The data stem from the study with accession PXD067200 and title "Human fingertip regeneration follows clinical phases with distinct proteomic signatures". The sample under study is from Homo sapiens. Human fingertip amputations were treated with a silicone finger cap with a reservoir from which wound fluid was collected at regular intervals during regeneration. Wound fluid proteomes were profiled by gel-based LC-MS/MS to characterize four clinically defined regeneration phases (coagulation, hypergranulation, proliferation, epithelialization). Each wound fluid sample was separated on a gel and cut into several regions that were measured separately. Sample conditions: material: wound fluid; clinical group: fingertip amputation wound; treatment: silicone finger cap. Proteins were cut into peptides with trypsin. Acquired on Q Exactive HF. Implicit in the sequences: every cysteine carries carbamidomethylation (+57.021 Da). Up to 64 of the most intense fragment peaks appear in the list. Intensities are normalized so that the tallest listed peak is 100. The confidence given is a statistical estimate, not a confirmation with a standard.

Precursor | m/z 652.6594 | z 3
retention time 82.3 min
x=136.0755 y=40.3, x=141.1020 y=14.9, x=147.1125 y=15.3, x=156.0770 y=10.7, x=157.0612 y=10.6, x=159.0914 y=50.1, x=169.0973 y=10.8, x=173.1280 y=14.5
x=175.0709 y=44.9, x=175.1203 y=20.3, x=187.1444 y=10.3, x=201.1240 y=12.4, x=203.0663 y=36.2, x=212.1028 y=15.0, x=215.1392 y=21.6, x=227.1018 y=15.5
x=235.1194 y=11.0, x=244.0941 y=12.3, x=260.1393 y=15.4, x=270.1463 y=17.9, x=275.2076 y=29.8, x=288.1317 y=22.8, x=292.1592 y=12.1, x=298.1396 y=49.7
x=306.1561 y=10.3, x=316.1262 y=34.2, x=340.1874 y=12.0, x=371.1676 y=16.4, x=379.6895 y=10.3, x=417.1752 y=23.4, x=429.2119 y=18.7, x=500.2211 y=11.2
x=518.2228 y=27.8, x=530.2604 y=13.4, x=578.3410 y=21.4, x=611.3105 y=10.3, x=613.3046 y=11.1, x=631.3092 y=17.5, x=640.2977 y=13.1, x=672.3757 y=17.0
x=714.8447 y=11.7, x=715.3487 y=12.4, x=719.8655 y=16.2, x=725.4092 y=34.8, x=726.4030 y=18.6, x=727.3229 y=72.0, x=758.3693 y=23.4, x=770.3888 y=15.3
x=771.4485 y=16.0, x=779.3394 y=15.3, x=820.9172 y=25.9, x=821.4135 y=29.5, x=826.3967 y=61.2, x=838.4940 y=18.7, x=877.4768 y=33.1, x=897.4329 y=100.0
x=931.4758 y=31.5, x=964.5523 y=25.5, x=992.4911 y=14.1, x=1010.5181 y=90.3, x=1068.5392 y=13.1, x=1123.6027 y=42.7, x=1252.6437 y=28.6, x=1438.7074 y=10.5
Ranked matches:
1. DSITTWEILAVSM(+31.99)SDKK (confidence 85%)
Molecular formula: C84H138N20O31S | Theoretical neutral mass: 1954.9558 Da | Bonds covered: 13 of 16 | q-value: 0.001 | Measured neutral mass: 1954.956 Da | Order not fixed by the main ion series: D1-S2, M13-D15
Peaks accounted for:
| m/z | ion |
|---|---|
| 147.1125 | y1 |
| 159.0914 | imm W |
| 173.1280 | internal SI-CO |
| 175.0709 | a2 |
| 187.1444 | internal IT-CO |
| 201.1240 | internal SI |
| 203.0663 | b2 |
| 215.1392 | internal IT |
| 260.1393 | internal TW-CO |
| 275.2076 | y2 |
| 288.1317 | internal TW |
| 298.1396 | b3-H2O |
| 316.1262 | internal WE |
| 417.1752 | internal TWE |
| 429.2119 | internal WEI |
| 518.2228 | internal TTWE |
| 530.2604 | internal TWEI |
| 640.2977 | y5 |
| 719.8655 | y12²⁺ |
| 727.3229 | y6 |
| 770.3888 | y13²⁺ |
| 820.9172 | y14²⁺ |
| 821.4135 | y14²⁺ isotope |
| 826.3967 | y7 |
| 897.4329 | y8 |
| 1010.5181 | y9 |
| 1123.6027 | y10 |
| 1252.6437 | y11 |